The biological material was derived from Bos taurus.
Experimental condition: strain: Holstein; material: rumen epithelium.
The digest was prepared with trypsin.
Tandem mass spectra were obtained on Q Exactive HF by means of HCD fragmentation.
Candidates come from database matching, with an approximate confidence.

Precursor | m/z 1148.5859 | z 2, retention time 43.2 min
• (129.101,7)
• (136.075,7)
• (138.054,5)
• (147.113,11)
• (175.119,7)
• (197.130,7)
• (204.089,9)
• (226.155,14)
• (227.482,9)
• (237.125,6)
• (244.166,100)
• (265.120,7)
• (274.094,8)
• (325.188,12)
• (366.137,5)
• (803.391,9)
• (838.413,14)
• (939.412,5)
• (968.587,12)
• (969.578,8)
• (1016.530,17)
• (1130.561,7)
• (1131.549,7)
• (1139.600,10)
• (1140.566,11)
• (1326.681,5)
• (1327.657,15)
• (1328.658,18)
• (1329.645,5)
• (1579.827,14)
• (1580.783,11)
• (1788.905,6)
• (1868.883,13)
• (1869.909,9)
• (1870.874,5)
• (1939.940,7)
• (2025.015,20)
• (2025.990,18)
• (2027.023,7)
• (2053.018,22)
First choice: YTPVQQGPVGINVTYGGDAIPK plus a sodium ion in place of a proton (+21.982 Da), site not determined
Probability: 0.40
Not ruled out: none
Peak labels:
y1-H2O 129.10
Y immonium 136.08
y1 147.11
int PV 197.13
y2-H2O 226.16
a2 237.13
y2 244.17
b2 265.12
int PVQ 325.19
y20++ 1016.53
parent-H2O++ 1139.60
y13 1326.68
y16 1579.83
b18 1868.88
b19 1939.94
a20 2025.02
b20 2053.02